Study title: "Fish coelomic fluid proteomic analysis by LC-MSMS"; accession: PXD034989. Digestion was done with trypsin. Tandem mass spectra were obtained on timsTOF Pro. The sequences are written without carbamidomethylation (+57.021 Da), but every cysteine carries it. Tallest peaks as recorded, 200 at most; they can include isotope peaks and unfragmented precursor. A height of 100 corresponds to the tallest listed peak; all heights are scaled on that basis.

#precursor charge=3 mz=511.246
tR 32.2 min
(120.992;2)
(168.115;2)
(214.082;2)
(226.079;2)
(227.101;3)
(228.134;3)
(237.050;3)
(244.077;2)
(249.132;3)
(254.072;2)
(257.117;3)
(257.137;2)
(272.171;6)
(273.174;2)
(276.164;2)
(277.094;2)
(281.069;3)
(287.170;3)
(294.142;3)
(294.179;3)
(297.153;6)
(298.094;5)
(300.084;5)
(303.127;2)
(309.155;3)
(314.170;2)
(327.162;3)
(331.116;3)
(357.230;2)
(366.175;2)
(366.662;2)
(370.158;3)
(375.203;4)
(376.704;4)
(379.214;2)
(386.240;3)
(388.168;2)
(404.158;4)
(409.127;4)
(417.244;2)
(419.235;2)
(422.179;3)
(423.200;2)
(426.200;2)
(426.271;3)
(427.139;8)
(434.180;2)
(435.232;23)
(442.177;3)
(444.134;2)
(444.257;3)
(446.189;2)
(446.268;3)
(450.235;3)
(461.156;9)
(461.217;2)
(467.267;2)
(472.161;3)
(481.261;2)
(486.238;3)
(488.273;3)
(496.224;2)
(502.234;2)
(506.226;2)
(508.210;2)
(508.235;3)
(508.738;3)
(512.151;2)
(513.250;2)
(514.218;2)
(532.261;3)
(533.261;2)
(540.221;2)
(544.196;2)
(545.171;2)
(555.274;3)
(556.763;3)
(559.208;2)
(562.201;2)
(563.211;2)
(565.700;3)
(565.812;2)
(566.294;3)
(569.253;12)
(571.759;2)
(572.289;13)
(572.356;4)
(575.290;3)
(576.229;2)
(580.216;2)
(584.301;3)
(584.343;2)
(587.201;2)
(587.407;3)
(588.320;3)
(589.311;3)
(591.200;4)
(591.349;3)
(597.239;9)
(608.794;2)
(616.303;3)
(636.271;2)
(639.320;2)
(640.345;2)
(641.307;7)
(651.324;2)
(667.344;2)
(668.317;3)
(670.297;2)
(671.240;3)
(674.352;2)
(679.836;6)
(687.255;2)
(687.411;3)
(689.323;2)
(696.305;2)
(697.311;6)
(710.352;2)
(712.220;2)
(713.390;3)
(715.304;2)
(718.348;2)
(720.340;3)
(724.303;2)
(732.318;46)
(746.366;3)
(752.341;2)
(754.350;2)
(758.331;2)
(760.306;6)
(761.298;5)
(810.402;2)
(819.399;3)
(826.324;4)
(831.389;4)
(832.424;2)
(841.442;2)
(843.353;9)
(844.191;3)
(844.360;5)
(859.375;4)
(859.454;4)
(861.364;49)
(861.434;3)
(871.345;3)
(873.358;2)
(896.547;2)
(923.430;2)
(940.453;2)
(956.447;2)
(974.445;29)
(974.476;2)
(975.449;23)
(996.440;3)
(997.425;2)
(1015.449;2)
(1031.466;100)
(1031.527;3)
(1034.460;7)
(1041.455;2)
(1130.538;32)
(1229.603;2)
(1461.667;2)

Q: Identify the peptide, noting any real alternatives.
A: SSGAVVGIECHYPR
Confidence: near certain

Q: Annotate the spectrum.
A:
* 272.171 = y2 +PR
* 435.232 = y3 +Y
* 572.289 = y4 +H
* 732.318 = y5 +C
* 366.662 = y5++
* 861.364 = y6 +E
* 974.445 = y7 +I
* 1031.466 = y8 +G
* 1130.538 = y9 +V
* 1229.603 = y10 +V
* 303.127 = b4
* 843.353 = y6-H2O
* 422.179 = y6-H2O++
* 556.763 = y9-H2O++
* 214.082 = b3-H2O
* 670.297 = b13-H2O++
* 228.134 = int GAV
* 298.094 = int CH
* 409.127 = int ECH-H2O
* 427.139 = int ECH
* 461.156 = int CHY
* 540.221 = int IECH
* 273.174 = y2 iso1
* 844.360 = y6-H2O iso1
* 975.449 = y7 iso1

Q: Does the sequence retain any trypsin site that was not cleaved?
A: None present.

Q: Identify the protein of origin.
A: Zona pellucida sperm-binding protein 3 (A0A8C1YXL5, Cyprinus carpio), residues 211 to 224 (shared; other genes: 2).